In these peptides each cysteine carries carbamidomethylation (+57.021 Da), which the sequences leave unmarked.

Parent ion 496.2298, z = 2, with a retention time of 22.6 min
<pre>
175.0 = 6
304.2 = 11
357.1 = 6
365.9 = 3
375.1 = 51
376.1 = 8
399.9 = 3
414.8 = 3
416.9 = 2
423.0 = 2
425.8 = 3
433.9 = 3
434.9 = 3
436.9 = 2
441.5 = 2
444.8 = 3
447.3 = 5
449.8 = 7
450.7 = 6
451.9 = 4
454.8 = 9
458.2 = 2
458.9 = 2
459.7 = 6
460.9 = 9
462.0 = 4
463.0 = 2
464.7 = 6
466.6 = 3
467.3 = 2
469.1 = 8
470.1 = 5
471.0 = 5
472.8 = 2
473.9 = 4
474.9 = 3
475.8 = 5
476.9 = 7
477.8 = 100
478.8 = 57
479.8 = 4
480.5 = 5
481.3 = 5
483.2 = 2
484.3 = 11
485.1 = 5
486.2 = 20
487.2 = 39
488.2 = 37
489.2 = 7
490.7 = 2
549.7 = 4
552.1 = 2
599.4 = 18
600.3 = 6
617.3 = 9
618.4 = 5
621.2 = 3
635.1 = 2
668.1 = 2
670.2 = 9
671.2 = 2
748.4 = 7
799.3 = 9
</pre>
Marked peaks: y1 +R (175.0) | y2 +E (304.2) | y6 (748.4) | b4-H2O (486.2) | b6-H2O (670.2) | b7-H2O (799.3) | y3 or b3 (375.1) | b5-H2O or y5-H2O (599.4) | y5 or b5 (617.3) | prec-H2O^2 (487.2)
Possible identities:
#1 ENMELAER	firm, 99%
Formula: C39H66N12O16S | Theoretical neutral mass: 990.4440 Da | Precursor error: +1.0 ppm | Cleavages seen: 3 of 7 | Measured neutral mass: 990.445 Da | Residues the ladder does not order: E1-N2, M3-A6

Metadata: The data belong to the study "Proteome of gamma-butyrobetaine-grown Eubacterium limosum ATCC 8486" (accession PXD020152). Sample organism: Eubacterium limosum. Recorded for this sample: strain: ATCC 8486; genome: CP019962.1; material: cells; treatment: gamma-butyrobetaine as growth substrate; dose: 50 mM; medium: defined anaerobic low salt medium. Cleaved with trypsin. Acquisition was done on Orbitrap Fusion. The fragment scans are low resolution (about ±0.5 m/z).